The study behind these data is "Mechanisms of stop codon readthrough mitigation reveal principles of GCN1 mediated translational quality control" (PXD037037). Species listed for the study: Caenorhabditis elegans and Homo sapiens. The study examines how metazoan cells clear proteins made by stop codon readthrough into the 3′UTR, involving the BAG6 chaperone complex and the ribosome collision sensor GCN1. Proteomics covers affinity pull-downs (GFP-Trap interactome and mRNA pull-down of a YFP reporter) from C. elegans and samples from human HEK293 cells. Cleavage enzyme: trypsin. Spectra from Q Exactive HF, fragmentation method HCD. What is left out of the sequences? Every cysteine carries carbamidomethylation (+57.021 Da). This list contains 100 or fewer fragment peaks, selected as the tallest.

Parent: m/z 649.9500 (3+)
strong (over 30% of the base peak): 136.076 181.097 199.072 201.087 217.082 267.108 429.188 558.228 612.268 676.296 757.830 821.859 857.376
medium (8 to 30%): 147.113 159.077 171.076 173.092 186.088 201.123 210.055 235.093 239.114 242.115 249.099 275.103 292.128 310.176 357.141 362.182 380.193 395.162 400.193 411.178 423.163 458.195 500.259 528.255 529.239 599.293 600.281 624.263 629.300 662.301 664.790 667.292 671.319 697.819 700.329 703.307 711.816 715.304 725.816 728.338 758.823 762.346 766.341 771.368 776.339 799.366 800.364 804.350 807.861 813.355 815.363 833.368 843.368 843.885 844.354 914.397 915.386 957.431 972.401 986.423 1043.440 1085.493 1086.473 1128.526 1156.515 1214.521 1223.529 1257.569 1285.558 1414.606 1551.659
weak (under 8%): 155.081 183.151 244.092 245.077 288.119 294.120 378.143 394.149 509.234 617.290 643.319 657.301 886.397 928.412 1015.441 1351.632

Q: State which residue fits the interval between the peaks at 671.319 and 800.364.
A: Gap of 129.045 observed, consistent with residue mass 129.043 for glutamate (E).

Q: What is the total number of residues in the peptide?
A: It has 17 residues.

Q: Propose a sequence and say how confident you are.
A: YQHELEDAEGRADQAES (confident)

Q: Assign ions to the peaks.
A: 136.076 = imm Y, 217.082 = y2-H2O, 235.093 = y2, 275.103 = b2-NH3, 288.119 = y3-H2O, 292.128 = b2, 362.182 = int(HEL-H2O), 380.193 = int(HEL), 400.193 = int(GRAD), 411.178 = b3-H2O, 429.188 = b3, 458.195 = b7++, 509.234 = int(HELE), 558.228 = b4, 643.319 = a5, 664.790 = b11++, 671.319 = b5, 700.329 = b12++, 757.830 = b13++, 776.339 = y7, 800.364 = b6, 813.355 = b14-NH3++, 815.363 = y8-H2O, 821.859 = b14++, 833.368 = y8, 857.376 = b15++, 915.386 = b7, 986.423 = b8, 1015.441 = y10-H2O

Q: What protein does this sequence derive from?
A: Paramyosin (unc-15, P10567, Caenorhabditis elegans), residues 827 to 843.

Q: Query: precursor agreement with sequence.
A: Theory gives m/z 649.9487; the error is then +2.0 ppm.

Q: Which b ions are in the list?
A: b2, b3, b4, b5, b6, b7, b8, b11, b12, b13, b14 and b15.

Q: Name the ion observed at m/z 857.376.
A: The ion observed at m/z 857.376 is b15++. It represents the first 15 residues (YQHELEDAEGRADQA), charge 2+.